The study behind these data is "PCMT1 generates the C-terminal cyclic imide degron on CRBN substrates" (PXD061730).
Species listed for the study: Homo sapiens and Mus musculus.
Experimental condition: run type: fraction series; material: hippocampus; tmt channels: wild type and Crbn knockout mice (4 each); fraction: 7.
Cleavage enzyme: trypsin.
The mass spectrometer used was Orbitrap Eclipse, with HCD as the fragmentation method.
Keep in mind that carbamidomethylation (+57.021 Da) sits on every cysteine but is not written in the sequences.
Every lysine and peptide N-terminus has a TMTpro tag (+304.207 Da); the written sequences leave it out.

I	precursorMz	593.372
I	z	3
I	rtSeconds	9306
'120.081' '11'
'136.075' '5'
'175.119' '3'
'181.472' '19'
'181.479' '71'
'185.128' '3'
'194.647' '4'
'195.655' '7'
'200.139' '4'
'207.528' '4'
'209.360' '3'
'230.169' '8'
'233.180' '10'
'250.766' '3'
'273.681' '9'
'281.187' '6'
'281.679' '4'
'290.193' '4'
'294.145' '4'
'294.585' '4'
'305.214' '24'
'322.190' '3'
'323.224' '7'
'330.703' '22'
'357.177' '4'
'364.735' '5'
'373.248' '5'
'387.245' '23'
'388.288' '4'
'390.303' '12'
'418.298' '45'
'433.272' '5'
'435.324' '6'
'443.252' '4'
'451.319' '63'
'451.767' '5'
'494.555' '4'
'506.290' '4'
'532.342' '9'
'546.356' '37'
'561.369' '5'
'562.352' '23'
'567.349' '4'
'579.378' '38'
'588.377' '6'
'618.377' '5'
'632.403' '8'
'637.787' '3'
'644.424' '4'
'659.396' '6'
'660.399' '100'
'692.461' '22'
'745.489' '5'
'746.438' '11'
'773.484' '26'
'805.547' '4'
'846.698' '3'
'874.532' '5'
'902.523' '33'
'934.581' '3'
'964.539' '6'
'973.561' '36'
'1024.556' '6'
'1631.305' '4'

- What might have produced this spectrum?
  IQNLEALLQK
Confidence: 99%

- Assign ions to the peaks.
  660.399 [b3], 451.319 [y1], 418.298 [b1], 579.378 [y2], 546.356 [b2], 973.561 [b6], 902.523 [b5], 773.484 [b4], 305.214 [intact tag], 562.352 [y2-NH3], 692.461 [y3], 390.303 [a1], 632.403 [a3], 745.489 [a4], 561.369 [y2-H2O], 874.532 [a5], 281.679 [y2-NH3^2+], 805.547 [y4], 357.177 [NLE internal], 290.193 [y2^2+], 185.128 [AL internal]

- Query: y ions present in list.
  y1, y2, y3 and y4.

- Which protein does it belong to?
  Early endosome antigen 1 (EEA1, Q15075, Homo sapiens), residues 525 to 534; the same sequence is also encoded elsewhere (other genes: 1).

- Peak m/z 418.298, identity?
  m/z 418.298 is due to b1, that is, the first residue (I), charge 1+.